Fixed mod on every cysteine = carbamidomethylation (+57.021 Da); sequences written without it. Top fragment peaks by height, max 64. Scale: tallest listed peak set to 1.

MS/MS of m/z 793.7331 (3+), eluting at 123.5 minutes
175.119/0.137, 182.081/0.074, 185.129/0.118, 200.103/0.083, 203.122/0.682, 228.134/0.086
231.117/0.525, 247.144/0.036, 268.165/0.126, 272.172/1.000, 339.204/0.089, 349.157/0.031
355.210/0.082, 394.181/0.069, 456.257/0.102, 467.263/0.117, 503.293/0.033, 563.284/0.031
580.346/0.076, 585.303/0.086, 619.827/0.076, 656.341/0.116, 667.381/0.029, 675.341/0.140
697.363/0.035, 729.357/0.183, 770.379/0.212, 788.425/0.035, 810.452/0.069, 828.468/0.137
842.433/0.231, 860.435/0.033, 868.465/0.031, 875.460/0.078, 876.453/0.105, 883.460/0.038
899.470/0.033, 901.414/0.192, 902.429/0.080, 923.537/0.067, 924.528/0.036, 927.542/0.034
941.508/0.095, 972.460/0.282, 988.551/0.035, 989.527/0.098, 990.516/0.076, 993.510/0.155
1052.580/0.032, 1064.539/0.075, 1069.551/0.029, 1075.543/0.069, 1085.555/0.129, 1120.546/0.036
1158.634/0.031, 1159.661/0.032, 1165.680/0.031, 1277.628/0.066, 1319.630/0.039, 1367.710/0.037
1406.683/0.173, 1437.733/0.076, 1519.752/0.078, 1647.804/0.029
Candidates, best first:
#1 MVYPGLAQLSSFIAMNAETHAK [confident]
PTMs: none
Chemical formula: C106H167N27O31S2
Matched intensity: 52%
Protein match: Polyhydroxyalkanoate depolymerase, intracellular (Pden_0957, A1B0M4)
Protein's organism: Paracoccus denitrificans
Precursor neutral mass: 2378.177 Da
Peak assignments: internal AQ (200.103), a2 (203.122), b2 (231.117), internal PGL (268.165), internal PGLA (339.204), y3 (355.210), b3 (394.181), y4 (456.257), internal PGLAQ (467.263), internal PGLAQL (580.346), y5 (585.303), y6 (656.341), y7 (770.379), b8-H2O (842.433), b8 (860.435), y8 (901.414), y9 (972.460), y19++ (993.510), y10 (1085.555), b12-NH3 (1277.628), y12 (1319.630), y13 (1406.683), y14 (1519.752), y15 (1647.804)
Likely co-fragmented peptide: ALLFDHILEEGAGAVINIDDPR, 3+, precursor 793.42. Ions: y1 (175.119), b2 (185.129), y2 (272.172), y6 (729.357), b7 (810.452), b8 (923.537), y8 (941.508), b9 (1052.580), b14 (1437.733)

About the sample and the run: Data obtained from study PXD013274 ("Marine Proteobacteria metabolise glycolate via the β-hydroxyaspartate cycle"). The sample was taken from Paracoccus denitrificans PD1222. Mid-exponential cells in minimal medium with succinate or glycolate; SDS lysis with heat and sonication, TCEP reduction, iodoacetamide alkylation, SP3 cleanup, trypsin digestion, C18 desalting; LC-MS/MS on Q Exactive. Conditions of this sample: strain: PD1222; material: cells; time: mid-exponential phase; extract: SDS lysate, tryptic peptides (SP3). Proteolysis was carried out with trypsin. MS/MS acquired on Q Exactive.